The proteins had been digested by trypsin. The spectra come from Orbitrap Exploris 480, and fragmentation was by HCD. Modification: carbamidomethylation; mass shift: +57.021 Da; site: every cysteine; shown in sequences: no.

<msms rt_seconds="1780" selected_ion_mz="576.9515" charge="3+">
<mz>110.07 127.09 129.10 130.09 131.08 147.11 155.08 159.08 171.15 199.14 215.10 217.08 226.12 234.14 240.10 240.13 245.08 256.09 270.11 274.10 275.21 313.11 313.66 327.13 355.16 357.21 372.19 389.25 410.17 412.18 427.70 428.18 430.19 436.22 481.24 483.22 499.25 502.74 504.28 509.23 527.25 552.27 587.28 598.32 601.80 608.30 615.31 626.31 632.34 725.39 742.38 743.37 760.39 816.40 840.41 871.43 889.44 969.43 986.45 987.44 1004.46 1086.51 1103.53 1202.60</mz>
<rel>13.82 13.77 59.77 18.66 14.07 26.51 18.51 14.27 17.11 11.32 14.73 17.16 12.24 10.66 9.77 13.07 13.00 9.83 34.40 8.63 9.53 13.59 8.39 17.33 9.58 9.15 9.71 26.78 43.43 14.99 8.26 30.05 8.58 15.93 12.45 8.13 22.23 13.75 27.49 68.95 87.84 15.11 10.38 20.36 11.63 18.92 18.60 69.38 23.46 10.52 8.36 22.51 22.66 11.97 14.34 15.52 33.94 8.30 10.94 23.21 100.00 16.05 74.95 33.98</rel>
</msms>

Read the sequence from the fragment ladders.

The precursor has m/z 576.9515 and charge 3+, which gives a neutral mass of 1727.833 Da.

From the C-terminus, the y series, with water plus one proton (19.018) as its origin:
y1 147.11: +128.09 = K
y2 275.21: +128.10 = K
y3 389.25: +114.04 = N
y4 504.28: +115.03 = D
y5 632.34: +128.06 = Q
y6 760.39: +128.05 = Q
y7 889.44: +129.05 = E
y8 1004.46: +115.02 = D
y9 1103.53: +99.07 = V
y10 1202.60: +99.07 = V
From: last y ion; to: whole peptide (MH+); difference: 526.24 = a gap of unknown composition

b-ion ladder, read starting at the N-terminus, from a single proton (1.007):
b2 155.08: +154.07 = a gap that fits G + P (order open)
b3 270.11: +115.03 = D
b4 327.13: +57.02 = G
b5 428.18: +101.05 = T
b6 527.25: +99.07 = V
b7 626.31: +99.06 = V
b8 725.39: +99.08 = V
b9 840.41: +115.02 = D

Result: [154.07]DGTVVVDEQQDNKK, incomplete where a mass is shown.

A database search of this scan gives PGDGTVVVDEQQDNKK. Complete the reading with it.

- PG: calculated 154.074, observed 154.07
Calculated mass 1727.833 Da; observed 1727.833 Da.

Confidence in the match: 0.99
Marked peaks:
- 147.11: y1
- 275.21: y2
- 389.25: y3
- 504.28: y4
- 632.34: y5
- 760.39: y6
- 889.44: y7
- 1004.46: y8
- 502.74: y8 2+
- 1103.53: y9
- 552.27: y9 2+
- 1202.60: y10
- 601.80: y10 2+
- 816.40: y15 2+
- 155.08: b2
- 270.11: b3
- 327.13: b4
- 428.18: b5
- 527.25: b6
- 626.31: b7
- 725.39: b8
- 840.41: b9
- 129.10: y1-H2O
- 130.09: y1-NH3
- 615.31: y5-NH3
- 742.38: y6-H2O
- 743.37: y6-NH3
- 372.19: y6-NH3 2+
- 871.43: y7-H2O
- 436.22: y7-H2O 2+
- 986.45: y8-H2O
- 987.44: y8-NH3
- 1086.51: y9-NH3
- 410.17: b5-H2O
- 509.23: b6-H2O
- 608.30: b7-H2O
- 127.09: a2
- 499.25: a6
- 598.32: a7
- 131.08: int. GT-CO
- 159.08: int. GT
- 171.15: int. VV-CO
- 199.14: int. VV
- 215.10: int. VD
- 217.08: int. DE-CO
- 245.08: int. DE
- 256.09: int. DGT-H2O
- 274.10: int. DGT
- 357.21: int. GTVV